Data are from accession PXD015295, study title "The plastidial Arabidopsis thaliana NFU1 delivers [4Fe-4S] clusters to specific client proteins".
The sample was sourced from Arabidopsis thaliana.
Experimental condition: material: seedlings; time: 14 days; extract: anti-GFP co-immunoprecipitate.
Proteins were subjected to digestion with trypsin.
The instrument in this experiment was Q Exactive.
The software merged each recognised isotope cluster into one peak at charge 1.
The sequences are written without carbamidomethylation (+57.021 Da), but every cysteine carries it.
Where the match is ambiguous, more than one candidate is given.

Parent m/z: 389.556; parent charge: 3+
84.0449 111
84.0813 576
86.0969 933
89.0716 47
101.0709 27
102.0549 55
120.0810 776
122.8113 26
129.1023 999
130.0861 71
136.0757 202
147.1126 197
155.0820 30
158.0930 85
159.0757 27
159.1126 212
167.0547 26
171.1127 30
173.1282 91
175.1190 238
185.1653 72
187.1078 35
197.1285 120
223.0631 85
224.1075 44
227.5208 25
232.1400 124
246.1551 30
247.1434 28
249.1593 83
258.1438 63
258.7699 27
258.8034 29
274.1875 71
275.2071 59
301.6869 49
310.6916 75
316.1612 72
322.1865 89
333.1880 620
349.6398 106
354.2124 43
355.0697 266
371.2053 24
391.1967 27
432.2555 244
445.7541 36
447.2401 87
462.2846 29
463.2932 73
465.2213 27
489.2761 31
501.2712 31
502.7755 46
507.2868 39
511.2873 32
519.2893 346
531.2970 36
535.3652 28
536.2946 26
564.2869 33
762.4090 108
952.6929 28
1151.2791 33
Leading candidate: LYKGSVSVTGR
Confidence in the match: very strong, 99%
Alternative assignments: none
Modifications: none
Chemical formula: C51H87N15O16
Explained intensity: 46%
Bond coverage: 7 of 10
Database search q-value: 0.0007
Measured neutral mass: 1165.646 Da
Annotation: 86.0969 imm L/I; 333.1880 y3; 84.0813 imm K-NH3; 519.2893 y5; 432.2555 y4; 175.1190 y1; 136.0757 imm Y; 232.1400 y2; 762.4090 y8; 158.0930 y1-NH3; 249.1593 a2; 316.1612 y3-NH3; 258.1438 int(VTG); 445.7541 y9 2+; 531.2970 b5-H2O; 501.2712 y5-H2O